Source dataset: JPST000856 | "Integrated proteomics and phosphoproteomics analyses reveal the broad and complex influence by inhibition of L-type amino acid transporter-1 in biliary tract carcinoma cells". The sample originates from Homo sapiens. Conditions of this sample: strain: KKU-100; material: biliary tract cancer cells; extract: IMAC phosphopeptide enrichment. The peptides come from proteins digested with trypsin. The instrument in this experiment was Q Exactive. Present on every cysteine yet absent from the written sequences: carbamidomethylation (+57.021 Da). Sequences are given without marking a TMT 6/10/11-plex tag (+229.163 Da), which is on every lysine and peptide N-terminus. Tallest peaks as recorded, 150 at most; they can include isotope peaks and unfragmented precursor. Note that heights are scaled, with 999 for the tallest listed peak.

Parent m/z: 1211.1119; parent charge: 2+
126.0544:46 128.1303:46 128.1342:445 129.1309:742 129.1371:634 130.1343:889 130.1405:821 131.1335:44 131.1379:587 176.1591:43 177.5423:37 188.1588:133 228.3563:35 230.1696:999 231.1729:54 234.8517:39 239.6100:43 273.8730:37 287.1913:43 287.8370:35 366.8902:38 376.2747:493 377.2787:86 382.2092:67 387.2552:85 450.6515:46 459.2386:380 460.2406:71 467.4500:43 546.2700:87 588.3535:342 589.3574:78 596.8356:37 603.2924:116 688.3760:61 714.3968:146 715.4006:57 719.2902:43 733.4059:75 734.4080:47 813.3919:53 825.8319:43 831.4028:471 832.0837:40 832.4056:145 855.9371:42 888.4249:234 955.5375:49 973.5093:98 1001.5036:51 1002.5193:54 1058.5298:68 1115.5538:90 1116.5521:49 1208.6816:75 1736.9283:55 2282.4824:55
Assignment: GGDSGLDGLGGPGVQLGS[Phospho]PDK
Estimated probability: 0.99
Modified residues: phosphorylation on S18 | Elemental formula: C94[13C]8H168N25[15N]2O38P | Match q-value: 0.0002 | Protein: Pygopus homolog 1 (PYGO1, Q9Y3Y4) | Observed mass: 2420.209 Da
Peak labels:
230.17 intact tag
130.13 reporter
130.14 reporter
129.13 reporter
129.14 reporter
131.14 reporter
376.27 y(1)+
831.40 b(7)+
128.13 reporter
459.24 b(3)+
588.35 y(3)+
888.42 b(8)+
714.40 y(5)-H3PO4+
832.41 b(7)+ isotope
603.29 b(5)+
973.51 a(9)+
1115.55 b(11)+
546.27 b(4)+
377.28 y(1)+ isotope
589.36 y(3)+ isotope
1208.68 y(10)-H3PO4+
460.24 b(3)+ isotope
1058.53 b(10)+
382.21 internal PGVQ
715.40 y(5)-H3PO4+ isotope
231.17 intact tag isotope
813.39 b(7)-H2O+
1001.50 b(9)+
955.54 y(7)-H3PO4+
1116.55 b(11)+ isotope
128.13 reporter
131.13 reporter
287.19 b(1)+